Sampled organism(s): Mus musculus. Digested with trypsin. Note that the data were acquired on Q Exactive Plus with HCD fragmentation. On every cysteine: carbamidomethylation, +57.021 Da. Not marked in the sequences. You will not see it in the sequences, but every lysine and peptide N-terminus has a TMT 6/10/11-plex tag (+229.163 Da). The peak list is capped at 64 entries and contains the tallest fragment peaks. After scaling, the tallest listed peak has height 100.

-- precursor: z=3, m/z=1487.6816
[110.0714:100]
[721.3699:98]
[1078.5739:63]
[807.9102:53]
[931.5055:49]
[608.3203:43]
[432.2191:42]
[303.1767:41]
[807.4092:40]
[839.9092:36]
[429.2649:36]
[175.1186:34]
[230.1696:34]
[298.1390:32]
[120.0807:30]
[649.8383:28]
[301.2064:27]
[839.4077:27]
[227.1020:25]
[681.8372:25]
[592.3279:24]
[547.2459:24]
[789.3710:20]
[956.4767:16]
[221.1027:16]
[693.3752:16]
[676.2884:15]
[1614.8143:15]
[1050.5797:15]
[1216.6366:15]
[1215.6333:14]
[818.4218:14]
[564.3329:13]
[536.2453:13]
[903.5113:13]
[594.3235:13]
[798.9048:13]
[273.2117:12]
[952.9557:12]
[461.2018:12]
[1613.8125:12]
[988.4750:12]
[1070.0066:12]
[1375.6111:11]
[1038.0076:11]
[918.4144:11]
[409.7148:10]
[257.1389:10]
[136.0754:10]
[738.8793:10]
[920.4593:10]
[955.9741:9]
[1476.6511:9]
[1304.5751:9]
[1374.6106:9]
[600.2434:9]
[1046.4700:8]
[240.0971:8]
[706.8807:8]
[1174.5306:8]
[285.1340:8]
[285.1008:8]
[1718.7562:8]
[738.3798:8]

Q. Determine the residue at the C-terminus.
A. R (arginine).

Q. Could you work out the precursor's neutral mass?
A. Multiplying (m/z − 1.00728) by 3 gives a neutral mass of 4460.023 Da.

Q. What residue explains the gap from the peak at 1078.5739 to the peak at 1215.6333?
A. Taking the difference yields 137.0594, in agreement with histidine (H), residue mass 137.0589.

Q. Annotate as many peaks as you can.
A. y1 +R at 175.1186, y2 +Q at 303.1767, y3 +E at 432.2191, y4 +D at 547.2459, y5 +E at 676.2884, y6 +L at 789.3710, y7 +E at 918.4144, y8 +Q at 1046.4700, y9 +Q at 1174.5306, y11 +AE at 1374.6106, b1 +A at 301.2064, b2 +Q at 429.2649, b3 +Y at 592.3279, b4 +E at 721.3699, b5 +P at 818.4218, b6 +L at 931.5055, b7 +F at 1078.5739, b8 +H at 1215.6333, b8++ at 608.3203, b9++ +M(ox) at 681.8372, b10++ +L at 738.3798, b12++ +SD at 839.4077, b12-CH4SO at 1613.8125, a1 at 273.2117, a3 at 564.3329, a4 at 693.3752, a6 at 903.5113, a7 at 1050.5797, int(EP) at 227.1020, int(FH-CO) at 257.1389, int(HM(ox)) at 285.1008, int(FH) at 285.1340, int(PEA) at 298.1390, int(PEAY) at 461.2018, imm. H at 110.0714, imm. F at 120.0807, imm. Y at 136.0754, whole tag at 230.1696, b10++ isotope at 738.8793, b12++ isotope at 839.9092, b8 isotope at 1216.6366, y11 isotope at 1375.6111, b12-CH4SO isotope at 1614.8143

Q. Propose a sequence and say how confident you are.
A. AQYEPLFHM(ox)LSDPEAYVFTCVNQTAEQQELEDEQR (99%)

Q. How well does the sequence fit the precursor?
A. Error -4.2 ppm vs. calculated m/z 1487.6878.

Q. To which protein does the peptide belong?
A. Phosphatidylinositol 4,5-bisphosphate 3-kinase catalytic subunit delta isoform (Pik3cd, O35904), residues 53 to 87; it is shared, with other genes numbering 1.

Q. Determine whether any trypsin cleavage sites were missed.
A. There are none.